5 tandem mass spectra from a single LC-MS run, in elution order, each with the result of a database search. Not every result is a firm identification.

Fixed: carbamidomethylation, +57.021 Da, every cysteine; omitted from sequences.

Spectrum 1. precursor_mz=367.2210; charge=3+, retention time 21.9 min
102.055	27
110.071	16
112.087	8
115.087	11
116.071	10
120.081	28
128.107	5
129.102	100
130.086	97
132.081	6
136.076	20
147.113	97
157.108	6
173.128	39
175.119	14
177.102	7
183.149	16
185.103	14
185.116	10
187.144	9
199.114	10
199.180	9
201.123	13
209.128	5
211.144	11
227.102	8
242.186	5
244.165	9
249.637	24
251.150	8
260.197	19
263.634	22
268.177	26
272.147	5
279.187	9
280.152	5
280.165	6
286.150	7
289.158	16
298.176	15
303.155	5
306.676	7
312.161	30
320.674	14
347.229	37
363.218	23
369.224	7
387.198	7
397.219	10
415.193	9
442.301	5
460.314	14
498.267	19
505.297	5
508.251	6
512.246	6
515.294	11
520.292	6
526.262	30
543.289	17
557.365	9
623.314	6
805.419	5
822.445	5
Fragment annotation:
147.11: y1 +K
260.20: y2 +L
347.23: y3 +S
460.31: y4 +L
557.37: y5 +P
279.19: y5++
543.29: b4
272.15: b4++
320.67: b5++ +P
129.10: y1-H2O
130.09: y1-NH3
242.19: y2-H2O
442.30: y4-H2O
268.18: b2-NH3
397.22: b3-NH3
199.11: b3-NH3++
526.26: b4-NH3
263.63: b4-NH3++
623.31: b5-NH3
312.16: b5-NH3++
822.45: b7-H2O
515.29: a4
173.13: internal LS-CO
183.15: internal PL-CO
201.12: internal LS
211.14: internal PL
227.10: internal EP
280.17: internal PLS-H2O
286.15: internal RE
298.18: internal PLS
415.19: internal REE
512.25: internal REEP
102.06: immonium E
112.09: immonium R-NH3
Possible peptides:
1. KREEPLSLK: fairly high
Molecular formula: C48H86N14O15
Calculated mass: 1098.6397 Da
Error: +1.3 ppm

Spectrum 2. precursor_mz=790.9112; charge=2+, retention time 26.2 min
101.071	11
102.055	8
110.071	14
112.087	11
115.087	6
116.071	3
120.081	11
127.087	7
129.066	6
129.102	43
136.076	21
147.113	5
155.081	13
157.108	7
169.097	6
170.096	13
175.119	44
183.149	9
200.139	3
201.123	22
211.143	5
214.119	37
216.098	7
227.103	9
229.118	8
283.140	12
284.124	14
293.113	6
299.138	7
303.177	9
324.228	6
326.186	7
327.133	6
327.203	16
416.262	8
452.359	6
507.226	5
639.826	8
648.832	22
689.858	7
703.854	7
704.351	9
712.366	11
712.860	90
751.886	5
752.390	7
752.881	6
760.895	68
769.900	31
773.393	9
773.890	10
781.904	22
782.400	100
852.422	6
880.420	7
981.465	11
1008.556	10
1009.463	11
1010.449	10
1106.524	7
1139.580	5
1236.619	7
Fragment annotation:
175.12: y1 +R
303.18: y2 +Q
852.42: y6
214.12: b2 +VN
327.20: b3 +L
880.42: b8
1009.46: b9 +E
639.83: b11++ +LR
703.85: b12++ +Q
157.11: y1-H2O
1236.62: y10-H2O
712.37: b7-NH3
981.47: a9
781.90: precursor-H2O++
782.40: precursor-NH3++
101.07: immonium Q
102.06: immonium E
112.09: immonium R-NH3
120.08: immonium F
704.35: b12++ 13C
Possible peptides:
1. VNLAPFSEELRQR plus a sodium ion in place of a proton (+21.982 Da), site not determined: fairly high

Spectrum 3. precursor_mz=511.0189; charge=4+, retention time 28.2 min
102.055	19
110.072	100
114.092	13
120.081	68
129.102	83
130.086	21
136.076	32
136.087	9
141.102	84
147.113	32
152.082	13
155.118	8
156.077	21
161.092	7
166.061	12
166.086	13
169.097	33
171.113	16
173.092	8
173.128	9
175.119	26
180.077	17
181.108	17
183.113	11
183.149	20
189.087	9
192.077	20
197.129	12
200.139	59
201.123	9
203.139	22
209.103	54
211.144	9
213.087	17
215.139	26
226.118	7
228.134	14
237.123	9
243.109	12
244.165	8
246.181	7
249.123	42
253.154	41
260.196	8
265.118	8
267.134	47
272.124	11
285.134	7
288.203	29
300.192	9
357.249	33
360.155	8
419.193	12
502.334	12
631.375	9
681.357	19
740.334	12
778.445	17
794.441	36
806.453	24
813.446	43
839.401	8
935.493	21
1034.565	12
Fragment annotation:
147.11: y1 +K
246.18: y2 +V
806.45: y7
935.49: y8 +E
1034.57: y9 +V
169.10: b2 +PA
129.10: y1-H2O
130.09: y1-NH3
141.10: a2
360.16: internal PDF
102.06: immonium E
110.07: immonium H
120.08: immonium F
Possible peptides:
1. PAPDFHATAVVEGAFREVK: fairly high
Molecular formula: C93H141N25O27
Calculated mass: 2040.0429 Da
Error: +1.8 ppm

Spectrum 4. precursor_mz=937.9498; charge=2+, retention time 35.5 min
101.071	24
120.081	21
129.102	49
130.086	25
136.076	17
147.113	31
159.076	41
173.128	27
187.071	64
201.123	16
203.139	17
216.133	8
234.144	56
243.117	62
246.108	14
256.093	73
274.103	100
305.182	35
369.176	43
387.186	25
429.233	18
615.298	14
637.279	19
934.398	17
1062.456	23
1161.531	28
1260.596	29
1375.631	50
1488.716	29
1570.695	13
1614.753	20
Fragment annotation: -
Possible peptides: unidentified

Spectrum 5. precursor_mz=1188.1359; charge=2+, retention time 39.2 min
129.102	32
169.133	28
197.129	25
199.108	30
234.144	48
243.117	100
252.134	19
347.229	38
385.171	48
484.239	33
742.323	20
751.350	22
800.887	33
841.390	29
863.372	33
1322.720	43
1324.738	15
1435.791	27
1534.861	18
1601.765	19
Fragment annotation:
234.14: y2 +SK
347.23: y3 +L
1322.72: y12
1435.79: y13 +L
1534.86: y14 +V
197.13: b2 +VP
484.24: b5 +TAD
841.39: b8 +LED
129.10: y1-H2O
169.13: a2
199.11: internal PT
385.17: internal PTAD
Possible peptides:
1. VPTADLEDVLPLAEDITTILSK, carrying a sodium ion in place of a proton (+21.982 Da) at an undetermined site: low

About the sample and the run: The sample comes from Equus caballus. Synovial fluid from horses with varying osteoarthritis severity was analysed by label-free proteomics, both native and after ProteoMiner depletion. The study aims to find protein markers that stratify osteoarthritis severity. The sample: material: synovial fluid; extract: ProteoMiner depleted. Peptides were produced with trypsin as the protease. Acquisition was done on Q Exactive.